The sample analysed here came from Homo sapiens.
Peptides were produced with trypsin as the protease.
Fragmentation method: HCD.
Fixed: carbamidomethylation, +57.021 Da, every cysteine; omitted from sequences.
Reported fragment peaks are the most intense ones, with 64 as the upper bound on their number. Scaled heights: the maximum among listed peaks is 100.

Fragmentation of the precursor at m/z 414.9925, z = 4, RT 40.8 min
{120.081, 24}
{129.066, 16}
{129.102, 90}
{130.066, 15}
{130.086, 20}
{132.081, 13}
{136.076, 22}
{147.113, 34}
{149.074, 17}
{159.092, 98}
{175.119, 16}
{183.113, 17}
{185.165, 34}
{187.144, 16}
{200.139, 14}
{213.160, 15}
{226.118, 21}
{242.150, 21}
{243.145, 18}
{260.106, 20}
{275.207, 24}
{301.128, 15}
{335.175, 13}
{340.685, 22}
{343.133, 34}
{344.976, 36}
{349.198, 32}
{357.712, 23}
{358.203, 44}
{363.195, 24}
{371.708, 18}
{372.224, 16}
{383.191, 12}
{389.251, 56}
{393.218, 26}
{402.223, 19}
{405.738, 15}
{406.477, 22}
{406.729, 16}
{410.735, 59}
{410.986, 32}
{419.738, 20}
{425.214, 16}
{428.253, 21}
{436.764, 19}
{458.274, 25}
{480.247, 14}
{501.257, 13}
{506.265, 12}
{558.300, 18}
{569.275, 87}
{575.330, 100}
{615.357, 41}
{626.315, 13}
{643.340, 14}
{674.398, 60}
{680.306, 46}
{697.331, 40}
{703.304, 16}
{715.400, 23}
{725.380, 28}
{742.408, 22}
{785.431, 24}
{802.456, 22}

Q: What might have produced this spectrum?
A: KKEEQVIQVWNKK
Confidence: almost certain, 99%
Other candidates: -

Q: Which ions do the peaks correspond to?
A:
y4+ 575.330
imm. W 159.092
b2++ 129.102
y5+ 674.398
precursor-NH3++++ 410.735
y3+ 389.251
internal VI-CO 185.165
y1+ 147.113
precursor-NH3++++ isotope 410.986
b6-NH3+ 725.380
y6-NH3++ 393.218
y7++ 458.274
y6-NH3+ 785.431
b6-NH3++ 363.195
y2+ 275.207
b6+ 742.408
y6+ 802.456
internal IQ 242.150
b7++ 428.253
y1-NH3+ 130.086
b7-NH3++ 419.738
internal NK 243.145
y4-NH3+ 558.300
b6++ 371.708
y3-NH3+ 372.224
internal WN 301.128
internal VI 213.160
b5+ 643.340
b5-NH3+ 626.315